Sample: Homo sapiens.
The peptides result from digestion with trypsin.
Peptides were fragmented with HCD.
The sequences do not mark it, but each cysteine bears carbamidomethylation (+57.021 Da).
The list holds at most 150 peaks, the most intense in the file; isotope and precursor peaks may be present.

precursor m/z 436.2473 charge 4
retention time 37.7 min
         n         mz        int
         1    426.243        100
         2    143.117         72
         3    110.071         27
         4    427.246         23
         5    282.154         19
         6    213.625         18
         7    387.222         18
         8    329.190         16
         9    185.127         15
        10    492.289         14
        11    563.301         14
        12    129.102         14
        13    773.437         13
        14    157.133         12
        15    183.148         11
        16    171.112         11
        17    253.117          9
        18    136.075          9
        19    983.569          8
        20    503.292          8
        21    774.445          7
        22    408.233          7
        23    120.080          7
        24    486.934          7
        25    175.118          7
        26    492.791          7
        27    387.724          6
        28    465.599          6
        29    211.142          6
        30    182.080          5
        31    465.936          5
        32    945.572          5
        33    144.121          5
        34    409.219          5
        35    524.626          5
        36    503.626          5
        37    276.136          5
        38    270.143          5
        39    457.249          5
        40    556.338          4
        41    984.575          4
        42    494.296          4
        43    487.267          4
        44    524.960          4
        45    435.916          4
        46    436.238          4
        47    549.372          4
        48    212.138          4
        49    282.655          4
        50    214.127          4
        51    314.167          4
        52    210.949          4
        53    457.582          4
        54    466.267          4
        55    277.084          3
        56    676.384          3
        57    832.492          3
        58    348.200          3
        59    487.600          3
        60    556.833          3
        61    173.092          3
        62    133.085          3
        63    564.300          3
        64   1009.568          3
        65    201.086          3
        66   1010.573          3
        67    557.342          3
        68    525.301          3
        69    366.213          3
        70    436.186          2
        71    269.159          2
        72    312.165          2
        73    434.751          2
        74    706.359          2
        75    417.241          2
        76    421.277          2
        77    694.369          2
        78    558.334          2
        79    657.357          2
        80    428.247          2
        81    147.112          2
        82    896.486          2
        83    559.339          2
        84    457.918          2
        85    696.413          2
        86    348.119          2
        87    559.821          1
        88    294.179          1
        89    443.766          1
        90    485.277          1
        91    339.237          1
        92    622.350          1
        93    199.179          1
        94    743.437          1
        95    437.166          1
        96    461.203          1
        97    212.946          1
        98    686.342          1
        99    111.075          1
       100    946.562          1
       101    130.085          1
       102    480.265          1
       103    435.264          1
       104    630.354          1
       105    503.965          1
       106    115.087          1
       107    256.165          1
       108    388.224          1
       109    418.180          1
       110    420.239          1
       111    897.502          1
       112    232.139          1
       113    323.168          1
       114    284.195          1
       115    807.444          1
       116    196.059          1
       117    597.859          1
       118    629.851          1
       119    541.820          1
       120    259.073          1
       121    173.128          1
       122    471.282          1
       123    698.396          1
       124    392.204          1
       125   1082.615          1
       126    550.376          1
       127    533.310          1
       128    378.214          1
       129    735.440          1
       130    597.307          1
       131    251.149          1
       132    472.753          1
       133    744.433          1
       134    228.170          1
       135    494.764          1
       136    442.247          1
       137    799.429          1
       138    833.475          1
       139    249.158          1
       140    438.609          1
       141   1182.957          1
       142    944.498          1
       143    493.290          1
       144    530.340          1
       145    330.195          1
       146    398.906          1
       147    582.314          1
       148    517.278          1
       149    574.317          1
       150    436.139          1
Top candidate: GILAEM[+15.9949]KPLPLHPPGR
Confidence: 99%
Molecular formula: C79H132N22O20S
Theoretical neutral mass: 1740.9709 Da
Source protein: Carbohydrate sulfotransferase 14 (CHST14, Q8NCH0)
Precursor neutral mass: 1740.960 Da
Order not shown by the fragments: G1-I2
Peak assignments: imm. H = 110.071; imm. H iso1 = 111.075; a2 = 143.117; a2 iso1 = 144.121; internal LA-CO = 157.133; b2 = 171.112; internal AE-CO = 173.092; y1 = 175.118; internal PL-CO = 183.148; internal LA = 185.127; internal AE = 201.086; internal PL = 211.142; y4(2+) = 213.625; y2-H2O = 214.127; y2 = 232.139; internal LH = 251.149; internal EM[+15.9949]-H2O = 259.073; internal M[+15.9949]K = 276.136; internal EM[+15.9949] = 277.084; y5(2+) = 282.154; y5(2+) iso1 = 282.655; b3 = 284.195; y3-NH3 = 312.165; internal LAE = 314.167; y3 = 329.190; y3 iso1 = 330.195; internal KPL = 339.237; internal AEM[+15.9949] = 348.119; internal PLH = 348.200; y7(2+) = 387.222; y7(2+) iso1 = 387.724; y7(2+) iso2 = 388.224; y4-H2O = 408.233; y4-NH3 = 409.219; y11(3+) = 420.239; internal PLPL = 421.277; y4 = 426.243; y4 iso1 = 427.246; y4 iso2 = 428.247; y8(2+) = 443.766; internal LAEM[+15.9949] = 461.203; b9(2+) = 485.277; y13(3+) = 486.934; y13(3+) iso1 = 487.267; y13(3+) iso2 = 487.600; y9(2+) = 492.289; y9(2+) iso1 = 492.791; y9(2+) iso2 = 493.290; y14(3+) = 524.626; y14(3+) iso1 = 524.960; y10(2+) = 556.338; internal PLPLH = 558.334; y5 = 563.301; y5 iso1 = 564.300; y11-CH4SO(2+) = 597.859; y11(2+) = 629.851; y11(2+) iso1 = 630.354; y6 = 676.384; y12(2+) = 694.369; b13-H2O(2+) = 698.396; y7 = 773.437; y7 iso1 = 774.445; y9 = 983.569; y9 iso1 = 984.575